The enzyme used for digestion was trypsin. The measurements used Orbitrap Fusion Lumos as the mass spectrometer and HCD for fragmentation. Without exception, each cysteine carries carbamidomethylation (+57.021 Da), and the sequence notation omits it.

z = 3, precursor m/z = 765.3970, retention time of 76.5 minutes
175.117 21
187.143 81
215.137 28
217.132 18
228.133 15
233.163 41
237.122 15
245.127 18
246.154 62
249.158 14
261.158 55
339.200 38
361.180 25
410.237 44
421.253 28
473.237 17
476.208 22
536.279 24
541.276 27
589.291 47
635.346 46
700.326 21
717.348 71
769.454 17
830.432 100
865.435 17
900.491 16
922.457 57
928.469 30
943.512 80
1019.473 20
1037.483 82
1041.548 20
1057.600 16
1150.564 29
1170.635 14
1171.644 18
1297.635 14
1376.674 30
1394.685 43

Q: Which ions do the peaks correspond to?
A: y9 = 1037.483, y8 = 922.457, b2 = 261.158, y5 = 635.346, internal-PLQA = 410.237, y12 = 1394.685, a2 = 233.163, internal-PLQ = 339.200, y12-H2O = 1376.674, y10 = 1150.564, y3 = 421.253, internal-PLQAM = 541.276, y4 = 536.279, y1 = 175.117, y9-H2O = 1019.473, internal-PFID = 473.237, y7 = 865.435, b7 = 769.454, b8 = 900.491, y11 = 1297.635

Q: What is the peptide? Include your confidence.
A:
1) LFVPLQAMPFIDGTEVDFVR, probability 99%

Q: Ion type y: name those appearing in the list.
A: y1, y3, y4, y5, y7, y8, y9, y10, y11 and y12.

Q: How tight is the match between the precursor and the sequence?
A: m/z calculated: 765.4012. Resulting error: -5.4 ppm.